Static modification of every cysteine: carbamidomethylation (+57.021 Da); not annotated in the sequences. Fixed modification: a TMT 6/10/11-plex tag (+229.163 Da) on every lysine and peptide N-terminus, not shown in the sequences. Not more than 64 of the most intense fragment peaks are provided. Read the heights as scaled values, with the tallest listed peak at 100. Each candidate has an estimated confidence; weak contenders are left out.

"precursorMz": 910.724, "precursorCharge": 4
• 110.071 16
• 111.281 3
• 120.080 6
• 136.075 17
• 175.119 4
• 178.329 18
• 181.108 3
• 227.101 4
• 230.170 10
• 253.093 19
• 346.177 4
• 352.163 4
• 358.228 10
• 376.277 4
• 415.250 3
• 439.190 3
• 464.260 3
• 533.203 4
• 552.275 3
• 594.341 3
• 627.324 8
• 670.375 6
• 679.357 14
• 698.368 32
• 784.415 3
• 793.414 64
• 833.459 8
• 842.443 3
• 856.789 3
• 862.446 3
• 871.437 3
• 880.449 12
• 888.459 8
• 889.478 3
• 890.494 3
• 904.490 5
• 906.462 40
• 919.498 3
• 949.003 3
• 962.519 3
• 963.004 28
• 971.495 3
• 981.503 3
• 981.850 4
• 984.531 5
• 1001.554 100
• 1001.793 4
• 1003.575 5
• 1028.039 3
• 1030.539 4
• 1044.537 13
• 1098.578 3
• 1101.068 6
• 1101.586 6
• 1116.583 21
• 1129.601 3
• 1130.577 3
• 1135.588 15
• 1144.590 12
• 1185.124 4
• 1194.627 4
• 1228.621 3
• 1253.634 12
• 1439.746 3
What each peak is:
ion	m/z
imm. H	110.071
imm. F	120.080
imm. Y	136.075
y1	175.119
internal EP	227.101
whole tag	230.170
internal HD	253.093
internal VHD	352.163
b1	358.228
b2	415.250
y4	464.260
y12^2	627.324
a5	670.375
b11^2	679.357
b5	698.368
b13-H2O^2	784.415
b13^2	793.414
y8	833.459
b22^3	880.449
y9	904.490
b15^2	906.462
b16^2	963.004
y27^3	981.503
y10-NH3	984.531
y10	1001.554
y19^2	1028.039
b17^2	1044.537
y11-H2O	1098.578
b18^2	1101.068
y11	1116.583
b19-H2O^2	1135.588
b19^2	1144.590
b20-H2O^2	1185.124
y12	1253.634
y14	1439.746
Sequence: QGPGEPPPRPDLDPELYLSVHDPAGALQAAFR [almost certain, 99%]
PTMs: only the fixed ones | Elemental formula: C161[13C]4H252N43[15N]O49 | Calculated mass: 3638.8684 Da | Explained intensity: 81% | Cleavages seen: 17 of 31 | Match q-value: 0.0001 | Organism: Homo sapiens | Residues whose order the peaks leave open: P3-E5, P6-D11, L12-D13, P14-E15, G25-Q28, A29-F31

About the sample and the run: The biological material was derived from Homo sapiens. The sample: material: cultured cells. Protein digestion was performed with trypsin. The fragmentation method was HCD, and the measurements were made on Orbitrap Fusion Lumos.